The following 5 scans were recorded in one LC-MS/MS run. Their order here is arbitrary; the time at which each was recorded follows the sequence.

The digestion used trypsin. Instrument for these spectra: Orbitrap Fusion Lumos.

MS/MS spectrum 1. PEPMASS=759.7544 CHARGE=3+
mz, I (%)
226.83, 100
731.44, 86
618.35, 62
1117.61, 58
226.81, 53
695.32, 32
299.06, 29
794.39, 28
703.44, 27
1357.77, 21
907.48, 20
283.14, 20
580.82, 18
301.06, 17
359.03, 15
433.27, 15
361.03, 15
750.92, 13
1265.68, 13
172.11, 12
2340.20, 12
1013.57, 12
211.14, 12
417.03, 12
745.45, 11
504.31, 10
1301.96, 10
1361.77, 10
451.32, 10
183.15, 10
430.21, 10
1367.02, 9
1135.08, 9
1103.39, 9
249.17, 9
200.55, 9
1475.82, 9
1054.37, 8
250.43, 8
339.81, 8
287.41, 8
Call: [+304.2071]-QANLPGQFPLLVGYYHR
ID confidence: almost certain
Fragment matches: 283.14 (internal PGQ) | 430.21 (internal PGQF) | 433.27 (b1) | 504.31 (b2) | 618.35 (b3) | 695.32 (y5) | 703.44 (a4) | 731.44 (b4) | 794.39 (y6) | 907.48 (y7) | 1013.57 (b7) | 1117.61 (y9)
RT: 83.0 min

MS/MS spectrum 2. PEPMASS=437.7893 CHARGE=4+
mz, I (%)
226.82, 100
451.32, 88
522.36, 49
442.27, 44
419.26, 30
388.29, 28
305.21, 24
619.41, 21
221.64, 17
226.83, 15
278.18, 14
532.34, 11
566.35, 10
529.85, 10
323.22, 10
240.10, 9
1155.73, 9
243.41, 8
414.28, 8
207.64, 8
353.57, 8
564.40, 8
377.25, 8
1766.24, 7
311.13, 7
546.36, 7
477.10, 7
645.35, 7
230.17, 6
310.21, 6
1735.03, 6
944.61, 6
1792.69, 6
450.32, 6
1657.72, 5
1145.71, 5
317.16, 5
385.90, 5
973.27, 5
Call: [+304.2071]-HLAK[+304.2071]APAK[+304.2071]
ID confidence: almost certain
Fragment matches: 221.64 (b1++) | 278.18 (b2++) | 305.21 (tag ion) | 310.21 (y3++) | 353.57 (b4+++) | 377.25 (b5+++) | 414.28 (a1) | 442.27 (b1) | 451.32 (y1) | 522.36 (y2) | 529.85 (b4++) | 619.41 (y3)
RT: 40.5 min

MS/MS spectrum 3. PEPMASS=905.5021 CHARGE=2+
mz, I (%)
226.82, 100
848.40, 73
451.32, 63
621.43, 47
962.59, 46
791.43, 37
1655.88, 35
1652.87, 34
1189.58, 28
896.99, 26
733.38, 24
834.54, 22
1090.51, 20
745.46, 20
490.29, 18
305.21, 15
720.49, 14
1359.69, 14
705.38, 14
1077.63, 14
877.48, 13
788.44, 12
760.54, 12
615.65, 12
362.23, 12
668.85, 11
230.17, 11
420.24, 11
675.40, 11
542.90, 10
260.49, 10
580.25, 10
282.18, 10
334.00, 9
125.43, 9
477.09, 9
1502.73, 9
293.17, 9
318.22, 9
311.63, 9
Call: [+304.2071]-GQNEDQNVGIK[+304.2071]
ID confidence: almost certain
Fragment matches: 305.21 (tag ion) | 362.23 (b1) | 451.32 (y1) | 490.29 (b2) | 621.43 (y3) | 705.38 (a4) | 720.49 (y4) | 733.38 (b4) | 834.54 (y5) | 848.40 (b5) | 896.99 (prec-NH3++) | 962.59 (y6) | 1077.63 (y7) | 1090.51 (b7) | 1189.58 (b8) | 1359.69 (b10)
RT: 44.0 min

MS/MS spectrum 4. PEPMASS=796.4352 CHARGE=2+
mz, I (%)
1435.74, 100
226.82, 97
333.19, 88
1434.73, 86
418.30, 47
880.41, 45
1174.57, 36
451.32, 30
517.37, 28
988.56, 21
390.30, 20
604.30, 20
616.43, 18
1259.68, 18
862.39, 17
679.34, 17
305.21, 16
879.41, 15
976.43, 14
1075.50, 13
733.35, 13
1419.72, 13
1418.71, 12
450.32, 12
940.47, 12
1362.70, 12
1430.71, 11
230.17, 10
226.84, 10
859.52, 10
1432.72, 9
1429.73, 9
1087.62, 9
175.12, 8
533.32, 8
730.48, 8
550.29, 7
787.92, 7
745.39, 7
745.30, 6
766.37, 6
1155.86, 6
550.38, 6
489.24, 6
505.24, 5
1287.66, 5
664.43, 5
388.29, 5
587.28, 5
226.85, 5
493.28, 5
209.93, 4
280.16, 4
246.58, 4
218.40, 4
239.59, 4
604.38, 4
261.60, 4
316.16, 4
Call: [+304.2071]-IVVNEEVGDTGR
ID confidence: almost certain
Fragment matches: 175.12 (y1) | 305.21 (tag ion) | 316.16 (y3-NH3) | 333.19 (y3) | 390.30 (a1) | 418.30 (b1) | 505.24 (y5) | 517.37 (b2) | 587.28 (y6-NH3) | 604.30 (y6) | 616.43 (b3) | 730.48 (b4) | 733.35 (y7) | 787.92 (prec-NH3++) | 859.52 (b5) | 862.39 (y8) | 976.43 (y9) | 988.56 (b6) | 1075.50 (y10) | 1087.62 (b7) | 1174.57 (y11) | 1259.68 (b9)
RT: 53.7 min

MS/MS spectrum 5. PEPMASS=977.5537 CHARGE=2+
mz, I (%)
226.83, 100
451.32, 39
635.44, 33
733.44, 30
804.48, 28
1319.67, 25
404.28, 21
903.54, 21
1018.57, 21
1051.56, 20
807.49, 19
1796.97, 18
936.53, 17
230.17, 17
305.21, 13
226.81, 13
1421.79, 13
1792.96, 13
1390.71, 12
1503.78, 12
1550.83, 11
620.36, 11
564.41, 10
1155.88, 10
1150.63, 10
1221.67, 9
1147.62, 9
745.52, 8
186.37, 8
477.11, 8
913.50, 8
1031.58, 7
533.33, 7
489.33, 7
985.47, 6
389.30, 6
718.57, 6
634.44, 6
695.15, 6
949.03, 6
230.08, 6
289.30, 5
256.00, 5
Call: [+304.2071]-VESLAVDEGDAIK[+304.2071]
ID confidence: almost certain
Fragment matches: 305.21 (tag ion) | 404.28 (b1) | 451.32 (y1) | 533.33 (b2) | 564.41 (y2) | 620.36 (b3) | 635.44 (y3) | 733.44 (b4) | 804.48 (b5) | 807.49 (y5) | 903.54 (b6) | 936.53 (y6) | 1018.57 (b7) | 1051.56 (y7) | 1147.62 (b8) | 1150.63 (y8) | 1221.67 (y9) | 1319.67 (b10) | 1390.71 (b11) | 1421.79 (y11) | 1503.78 (b12) | 1550.83 (y12)
RT: 69.7 min